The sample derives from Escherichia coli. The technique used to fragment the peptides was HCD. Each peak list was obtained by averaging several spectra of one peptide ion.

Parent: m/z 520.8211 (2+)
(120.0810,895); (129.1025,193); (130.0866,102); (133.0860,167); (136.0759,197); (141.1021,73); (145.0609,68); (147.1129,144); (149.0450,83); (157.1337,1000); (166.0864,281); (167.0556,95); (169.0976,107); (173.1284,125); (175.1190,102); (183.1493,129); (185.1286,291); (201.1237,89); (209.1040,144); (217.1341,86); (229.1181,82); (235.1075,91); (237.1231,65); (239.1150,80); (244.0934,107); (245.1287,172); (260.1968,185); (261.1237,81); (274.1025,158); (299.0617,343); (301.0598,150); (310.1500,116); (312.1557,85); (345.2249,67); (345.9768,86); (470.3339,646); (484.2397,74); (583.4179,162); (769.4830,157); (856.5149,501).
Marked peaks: 129.1025 y1-H2O, 130.0866 y1-NH3, 145.0609 int. SG, 147.1129 y1, 157.1337 a2, 173.1284 int. LS-CO, 185.1286 b2, 201.1237 int. LS, 260.1968 y2, 274.1025 int. SGE, 470.3339 y4, 583.4179 y5, 769.4830 y7, 856.5149 y8
Sequences that fit: {"ALSGELPLLK": "99%"}
PTMs: none | Calculated monoisotopic mass: 1039.6277 Da | Bonds covered: 6 of 9 | Residues whose order the peaks leave open: A1-L2, G4-E5, P7-L8